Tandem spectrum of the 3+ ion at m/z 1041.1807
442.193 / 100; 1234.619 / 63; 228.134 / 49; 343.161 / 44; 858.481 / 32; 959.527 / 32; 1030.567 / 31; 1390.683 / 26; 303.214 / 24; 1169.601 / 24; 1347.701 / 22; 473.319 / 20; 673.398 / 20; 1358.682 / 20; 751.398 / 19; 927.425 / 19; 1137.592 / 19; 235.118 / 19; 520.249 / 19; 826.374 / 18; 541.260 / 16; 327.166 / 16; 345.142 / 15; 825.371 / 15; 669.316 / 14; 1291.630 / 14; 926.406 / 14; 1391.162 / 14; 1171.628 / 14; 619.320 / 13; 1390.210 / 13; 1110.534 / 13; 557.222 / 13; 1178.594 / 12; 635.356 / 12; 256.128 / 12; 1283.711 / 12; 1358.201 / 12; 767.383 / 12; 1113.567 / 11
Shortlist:
1) GVADPTGADPLVEYEM[Oxidation]LLGM[Oxidation]ATGQAEAVRK (confidence 90%)
Mods: oxidation on M16 and oxidation on M20
Intensity explained: 64%
Bonds covered: 13 of 29
Fragment matches: 228.13 is b3, 256.13 is internal PTG, 303.21 is y2, 327.17 is internal PTGA, 343.16 is b4, 345.14 is internal TGAD, 442.19 is internal PTGAD, 473.32 is y4, 541.26 is b6, 669.32 is b8, 673.40 is y6, 858.48 is y8, 959.53 is y9, 1030.57 is y10, 1137.59 is y21-CH4SO(2+), 1169.60 is y21(2+), 1234.62 is y12, 1283.71 is y13-CH4SO, 1347.70 is y13

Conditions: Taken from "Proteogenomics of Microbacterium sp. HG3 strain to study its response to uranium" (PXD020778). The material is from Microbacterium sp. The sample: strain: HG3. Digestion enzyme: trypsin. Acquired on Q Exactive HF.